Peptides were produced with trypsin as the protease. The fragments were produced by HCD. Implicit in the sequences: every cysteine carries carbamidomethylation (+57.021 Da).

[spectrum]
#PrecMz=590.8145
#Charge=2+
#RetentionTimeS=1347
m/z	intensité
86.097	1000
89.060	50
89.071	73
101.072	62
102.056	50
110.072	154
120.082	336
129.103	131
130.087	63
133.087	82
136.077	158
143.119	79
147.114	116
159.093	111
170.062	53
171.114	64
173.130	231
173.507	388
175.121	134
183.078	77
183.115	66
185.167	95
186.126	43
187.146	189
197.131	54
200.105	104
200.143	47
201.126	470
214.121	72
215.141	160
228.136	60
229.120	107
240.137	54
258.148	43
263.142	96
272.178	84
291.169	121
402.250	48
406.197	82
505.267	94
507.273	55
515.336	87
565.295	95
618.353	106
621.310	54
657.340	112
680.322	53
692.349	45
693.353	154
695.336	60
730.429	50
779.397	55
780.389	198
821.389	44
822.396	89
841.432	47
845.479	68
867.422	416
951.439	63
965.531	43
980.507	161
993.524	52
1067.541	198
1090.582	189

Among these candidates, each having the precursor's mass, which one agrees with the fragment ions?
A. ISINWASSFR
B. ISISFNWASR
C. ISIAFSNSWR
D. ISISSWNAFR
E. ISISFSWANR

D. Matches (b and y ions) = 5 for A, 6 for B, 5 for C, 8 for D and 6 for E.

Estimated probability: 99%
Labelled peaks:
86.097 immonium L/I
120.082 immonium F
159.093 immonium W
173.130 a2
175.121 y1
183.115 b2-H2O
201.126 b2
507.273 y4
693.353 y5
780.389 y6
841.432 b8-H2O
867.422 y7
980.507 y8
1067.541 y9